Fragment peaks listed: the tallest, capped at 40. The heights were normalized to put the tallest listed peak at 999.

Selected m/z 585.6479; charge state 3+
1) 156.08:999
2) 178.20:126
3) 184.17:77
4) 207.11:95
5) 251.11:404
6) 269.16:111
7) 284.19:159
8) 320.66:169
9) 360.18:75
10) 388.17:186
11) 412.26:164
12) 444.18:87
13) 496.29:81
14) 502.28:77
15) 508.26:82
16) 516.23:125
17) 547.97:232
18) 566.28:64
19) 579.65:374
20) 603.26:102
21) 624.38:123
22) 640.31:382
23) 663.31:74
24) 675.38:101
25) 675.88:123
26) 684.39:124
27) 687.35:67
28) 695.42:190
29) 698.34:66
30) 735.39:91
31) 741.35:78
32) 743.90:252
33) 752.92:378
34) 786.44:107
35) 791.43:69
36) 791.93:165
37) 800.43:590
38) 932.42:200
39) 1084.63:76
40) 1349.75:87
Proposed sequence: [Acetyl]-AHHQSLTDKAKNLLH (prob. 0.99)
Modifications: acetylation on the N-terminus; Calculated monoisotopic mass: 1753.9224 Da; Protein: Dehydrin (LOC112273317, A9T1S1); Protein positions: 2-16; Precursor neutral mass: 1753.922 Da; Residues whose order the peaks leave open: L6-D8
Interpreted peaks:
1) 156.08:999 <y1>
2) 178.20:126 <?>
3) 184.17:77 <?>
4) 207.11:95 <?>
5) 251.11:404 <b2>
6) 269.16:111 <y2>
7) 284.19:159 <?>
8) 320.66:169 <?>
9) 360.18:75 <a3>
10) 388.17:186 <b3>
11) 412.26:164 <y7++>
12) 444.18:87 <?>
13) 496.29:81 <y4>
14) 502.28:77 <y13+++>
15) 508.26:82 <?>
16) 516.23:125 <b4>
17) 547.97:232 <y14+++>
18) 566.28:64 <b10++>
19) 579.65:374 <prec-H2O+++>
20) 603.26:102 <b5>
21) 624.38:123 <y5>
22) 640.31:382 <?>
23) 663.31:74 <?>
24) 675.38:101 <y12-H2O++>
25) 675.88:123 <y12-NH3++>
26) 684.39:124 <y12++>
27) 687.35:67 <b12++>
28) 695.42:190 <y6>
29) 698.34:66 <b6-H2O>
30) 735.39:91 <?>
31) 741.35:78 <?>
32) 743.90:252 <?>
33) 752.92:378 <y13++>
34) 786.44:107 <?>
35) 791.43:69 <b14-H2O++>
36) 791.93:165 <b14-NH3++>
37) 800.43:590 <b14++>
38) 932.42:200 <b8>
39) 1084.63:76 <?>
40) 1349.75:87 <y12-H2O>

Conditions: Origin (species): Physcomitrium patens. The sample: material: gametophore; extract: endogenous peptides. The peptides were analyzed without enzymatic digestion. Tandem mass spectra were obtained on Q Exactive HF by means of HCD fragmentation.